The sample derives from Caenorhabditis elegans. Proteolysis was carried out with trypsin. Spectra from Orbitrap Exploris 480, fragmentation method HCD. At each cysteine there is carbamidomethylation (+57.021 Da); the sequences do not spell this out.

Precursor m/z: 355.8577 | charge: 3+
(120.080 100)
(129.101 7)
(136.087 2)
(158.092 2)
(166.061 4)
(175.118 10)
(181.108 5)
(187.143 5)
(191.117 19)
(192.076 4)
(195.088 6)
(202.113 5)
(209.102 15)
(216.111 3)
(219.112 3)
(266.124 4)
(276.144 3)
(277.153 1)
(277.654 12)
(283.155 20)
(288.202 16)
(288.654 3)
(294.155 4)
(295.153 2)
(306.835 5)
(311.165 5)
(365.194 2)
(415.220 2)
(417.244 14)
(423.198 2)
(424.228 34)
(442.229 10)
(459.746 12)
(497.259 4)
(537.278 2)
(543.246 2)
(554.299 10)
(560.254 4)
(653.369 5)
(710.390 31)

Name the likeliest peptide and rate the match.
1) FAHGVHELR (99%)

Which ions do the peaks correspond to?
120.08 is Imm-F | 158.09 is y_1-NH3 | 175.12 is y_1 | 181.11 is int AH-CO | 191.12 is a_2 | 195.09 is int HG | 209.10 is int AH | 219.11 is b_2 | 266.12 is int AHG | 277.65 is y_4++ | 283.16 is y_7+++ | 288.20 is y_2 | 294.16 is int HGV | 306.84 is y_8+++ | 365.19 is int AHGV | 415.22 is y_7-H2O++ | 417.24 is y_3 | 423.20 is int GVHE | 424.23 is y_7++ | 459.75 is y_8++ | 537.28 is y_4-NH3 | 554.30 is y_4 | 653.37 is y_5 | 710.39 is y_6